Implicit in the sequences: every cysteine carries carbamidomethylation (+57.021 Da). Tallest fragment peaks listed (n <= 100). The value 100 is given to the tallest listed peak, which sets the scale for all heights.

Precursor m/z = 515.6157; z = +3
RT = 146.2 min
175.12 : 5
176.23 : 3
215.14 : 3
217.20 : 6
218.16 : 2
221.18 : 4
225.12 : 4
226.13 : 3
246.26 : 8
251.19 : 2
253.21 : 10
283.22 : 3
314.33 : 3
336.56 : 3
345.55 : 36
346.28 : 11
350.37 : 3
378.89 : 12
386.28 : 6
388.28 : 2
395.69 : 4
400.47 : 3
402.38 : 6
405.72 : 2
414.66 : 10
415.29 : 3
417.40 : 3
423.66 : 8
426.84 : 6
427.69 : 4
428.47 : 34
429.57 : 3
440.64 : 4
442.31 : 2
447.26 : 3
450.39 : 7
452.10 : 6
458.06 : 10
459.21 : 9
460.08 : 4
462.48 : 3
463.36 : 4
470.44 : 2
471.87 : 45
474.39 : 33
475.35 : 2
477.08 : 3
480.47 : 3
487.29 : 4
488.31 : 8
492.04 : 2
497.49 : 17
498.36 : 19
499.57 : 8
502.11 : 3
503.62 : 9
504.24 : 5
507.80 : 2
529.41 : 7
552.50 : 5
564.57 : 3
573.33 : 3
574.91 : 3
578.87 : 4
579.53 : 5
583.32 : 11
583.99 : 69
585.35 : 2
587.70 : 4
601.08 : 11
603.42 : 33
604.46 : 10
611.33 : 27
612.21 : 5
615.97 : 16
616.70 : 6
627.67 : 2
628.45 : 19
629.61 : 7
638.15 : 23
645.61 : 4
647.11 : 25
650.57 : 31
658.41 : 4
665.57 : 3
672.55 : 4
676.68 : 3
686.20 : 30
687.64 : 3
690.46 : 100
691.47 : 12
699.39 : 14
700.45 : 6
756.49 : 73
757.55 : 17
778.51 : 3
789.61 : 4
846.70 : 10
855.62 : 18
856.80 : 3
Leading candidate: [+26.0157]-ILFEVAGVSEEVAR (confidence 0.85); none of these (confidence 0.15)
Modifications: an acetaldehyde adduct on the N-terminus
Calculated mass: 1543.8246 Da
Matched intensity: 56%
Backbone bonds with an ion: 11 of 13
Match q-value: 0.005
Source protein: Large ribosomal subunit protein uL16 (rplP, A6QJ85)
Organism: Staphylococcus aureus
Order not shown by the fragments: I1-L2, F3-E4
What each peak is:
246.26	y2 +AR
474.39	y4 +EV
603.42	y5 +E
690.46	y6 +S
789.61	y7 +V
423.66	y8^2 +G
647.11	y12^2
253.21	b2 +[+26.0157]-IL
529.41	b4 +FE
628.45	b5 +V
699.39	b6 +A
756.49	b7 +G
378.89	b7^2
855.62	b8 +V
428.47	b8^2
471.87	b9^2 +S
601.08	b11^2 +EE
650.57	b12^2 +V
686.20	b13^2 +A
585.35	y5-H2O
638.15	y12-H2O^2
475.35	y4 13C
604.46	y5 13C
629.61	b5 13C
691.47	y6 13C
700.45	b6 13C
757.55	b7 13C
856.80	b8 13C

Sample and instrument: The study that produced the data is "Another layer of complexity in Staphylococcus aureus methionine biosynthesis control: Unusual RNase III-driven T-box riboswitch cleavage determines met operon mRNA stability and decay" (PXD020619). Sample organism: Staphylococcus aureus subsp. aureus str. Newman. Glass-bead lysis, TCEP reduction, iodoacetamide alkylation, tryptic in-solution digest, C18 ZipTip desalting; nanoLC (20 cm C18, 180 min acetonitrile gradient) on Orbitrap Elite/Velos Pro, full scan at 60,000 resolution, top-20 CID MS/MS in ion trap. Enzyme: trypsin. Peptide fragmentation: CID. Expect fragment mass errors of up to 0.5 m/z.